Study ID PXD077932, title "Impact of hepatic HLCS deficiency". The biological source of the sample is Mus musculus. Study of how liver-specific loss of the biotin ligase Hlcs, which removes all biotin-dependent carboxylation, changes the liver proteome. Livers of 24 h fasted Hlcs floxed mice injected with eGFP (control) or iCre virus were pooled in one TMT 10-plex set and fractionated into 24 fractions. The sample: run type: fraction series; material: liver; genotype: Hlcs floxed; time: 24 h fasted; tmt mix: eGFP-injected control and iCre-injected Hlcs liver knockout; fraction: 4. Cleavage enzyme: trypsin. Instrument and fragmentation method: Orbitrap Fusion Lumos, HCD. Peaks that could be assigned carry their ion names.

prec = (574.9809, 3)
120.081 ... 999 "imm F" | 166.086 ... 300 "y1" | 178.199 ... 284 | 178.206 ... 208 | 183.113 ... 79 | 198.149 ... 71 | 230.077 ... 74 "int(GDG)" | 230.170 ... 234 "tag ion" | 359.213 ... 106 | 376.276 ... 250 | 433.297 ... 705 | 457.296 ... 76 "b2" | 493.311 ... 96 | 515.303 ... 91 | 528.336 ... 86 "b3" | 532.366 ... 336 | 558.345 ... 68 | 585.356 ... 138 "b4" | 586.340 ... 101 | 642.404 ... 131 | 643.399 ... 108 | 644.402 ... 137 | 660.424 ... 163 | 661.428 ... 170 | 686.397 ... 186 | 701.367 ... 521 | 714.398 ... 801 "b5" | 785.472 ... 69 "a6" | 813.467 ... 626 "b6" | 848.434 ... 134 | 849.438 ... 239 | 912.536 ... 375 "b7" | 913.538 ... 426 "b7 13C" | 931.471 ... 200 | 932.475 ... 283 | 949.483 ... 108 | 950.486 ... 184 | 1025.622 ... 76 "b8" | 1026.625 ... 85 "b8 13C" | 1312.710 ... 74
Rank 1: [+229.1629]-LNAGEVVIGDGGFVF (very strong, 99%)
Molecular formula: C77[13C]4H124N17[15N]O23
Theoretical neutral mass: 1721.9191 Da
Intensity explained: 46%
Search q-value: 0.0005
Precursor neutral mass: 1721.921 Da
Order not fixed by the main ion series: L1-N2, G9-V14